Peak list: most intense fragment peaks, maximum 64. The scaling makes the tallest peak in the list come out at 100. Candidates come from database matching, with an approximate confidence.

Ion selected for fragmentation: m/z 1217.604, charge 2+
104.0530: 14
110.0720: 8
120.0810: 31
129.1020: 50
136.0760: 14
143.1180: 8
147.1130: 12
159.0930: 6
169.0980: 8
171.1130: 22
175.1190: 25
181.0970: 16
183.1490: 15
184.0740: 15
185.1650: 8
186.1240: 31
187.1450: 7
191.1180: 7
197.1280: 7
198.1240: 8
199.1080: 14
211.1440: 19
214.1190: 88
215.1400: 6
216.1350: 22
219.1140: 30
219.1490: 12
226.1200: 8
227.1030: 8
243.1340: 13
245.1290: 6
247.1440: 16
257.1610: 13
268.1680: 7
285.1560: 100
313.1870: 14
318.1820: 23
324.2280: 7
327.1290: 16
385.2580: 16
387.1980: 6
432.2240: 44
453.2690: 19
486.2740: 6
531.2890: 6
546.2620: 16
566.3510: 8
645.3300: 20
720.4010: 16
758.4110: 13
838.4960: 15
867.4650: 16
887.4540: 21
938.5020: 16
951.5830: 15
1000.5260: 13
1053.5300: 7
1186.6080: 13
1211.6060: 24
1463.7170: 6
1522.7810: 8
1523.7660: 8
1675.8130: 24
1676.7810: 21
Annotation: 175.1190 (y1); 546.2620 (y4); 645.3300 (y5); 758.4110 (y6); 887.4540 (y7); 1000.5260 (y8); 1186.6080 (y9); 1463.7170 (y11); 1675.8130 (y13); 214.1190 (b2); 285.1560 (b3); 432.2240 (b4); 531.2890 (b5); 1676.7810 (b14); 186.1240 (a2); 257.1610 (a3); 143.1180 (VA-CO internal); 171.1130 (VA internal); 191.1180 (AF-CO internal); 215.1400 (IE-CO internal); 219.1140 (AF internal); 219.1490 (FV-CO internal); 243.1340 (IE internal); 247.1440 (FV internal); 318.1820 (VAF internal); 327.1290 (PDN internal); 120.0810 (immonium F); 136.0760 (immonium Y); 159.0930 (immonium W)
Call: NVAFVLDPDNYWIELVQNER
Estimated probability: 99%
Molecular formula: C111H164N28O34
Bond coverage: 13 of 19
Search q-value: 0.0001
Source protein: Lactoylglutathione lyase (NCU04815, Q7S6M0)
Protein positions: 326-345
Protein's organism: Neurospora crassa
Order taken from the database: N1-V2, L6-D7, P8-D9, N10-Y11, Q17-E19

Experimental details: The sample under study is from Neurospora crassa. The sample: strain: FGSC 2489; genotype: wild type; medium: Vogel's salts, pre-grown on 2% sucrose; treatment: D-galacturonic acid + L-rhamnose; dose: 1 mM each; time: 2 minute. Proteins were digested with trypsin. Spectra from Q Exactive.